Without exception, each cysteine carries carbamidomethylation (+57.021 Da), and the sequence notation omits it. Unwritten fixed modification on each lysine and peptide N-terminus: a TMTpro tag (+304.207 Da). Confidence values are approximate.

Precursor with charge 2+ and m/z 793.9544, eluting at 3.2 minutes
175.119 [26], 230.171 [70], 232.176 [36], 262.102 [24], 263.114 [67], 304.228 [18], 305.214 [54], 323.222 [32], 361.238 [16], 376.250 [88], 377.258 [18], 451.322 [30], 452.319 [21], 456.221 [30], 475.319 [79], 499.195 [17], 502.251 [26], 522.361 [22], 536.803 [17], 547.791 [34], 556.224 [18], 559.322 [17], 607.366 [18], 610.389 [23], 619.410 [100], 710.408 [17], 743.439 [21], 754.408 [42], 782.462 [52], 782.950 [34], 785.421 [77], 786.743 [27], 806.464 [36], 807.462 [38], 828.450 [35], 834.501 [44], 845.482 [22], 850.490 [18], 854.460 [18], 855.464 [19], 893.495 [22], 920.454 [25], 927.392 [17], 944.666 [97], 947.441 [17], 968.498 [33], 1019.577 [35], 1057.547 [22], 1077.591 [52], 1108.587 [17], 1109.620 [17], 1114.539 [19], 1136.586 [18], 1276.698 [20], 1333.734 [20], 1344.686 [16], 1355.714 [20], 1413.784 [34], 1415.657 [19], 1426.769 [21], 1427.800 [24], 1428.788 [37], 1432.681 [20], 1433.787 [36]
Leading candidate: AVYDTNPAK, very strong, 99%
Mods: only the fixed ones
Elemental formula: C59[13C]14H117N13[15N]4O21
Theoretical neutral mass: 1585.8961 Da
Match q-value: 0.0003
Source protein: Glycolipid transfer protein (GLTP, Q9NZD2)
Residues: 58-66
Taxon: Homo sapiens
Residues the ladder does not order: Y3-D4
Peaks accounted for: {"451.322": "y1", "522.361": "y2", "619.410": "y3", "834.501": "y5", "376.250": "b1", "475.319": "b2", "854.460": "b5", "968.498": "b6", "1136.586": "b8", "547.791": "y7-H2O++", "610.389": "a3", "305.214": "tag ion", "855.464": "b5 isotope"}

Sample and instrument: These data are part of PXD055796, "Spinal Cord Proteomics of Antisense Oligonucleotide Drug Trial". The sample was prepared from Homo sapiens. Sample details: run type: fraction series; material: spinal cord tissue; extract: high-pH reversed-phase peptide fraction; fraction: 87. Proteolytic enzyme: trypsin. MS2 spectra: HCD, acquired on Orbitrap Astral.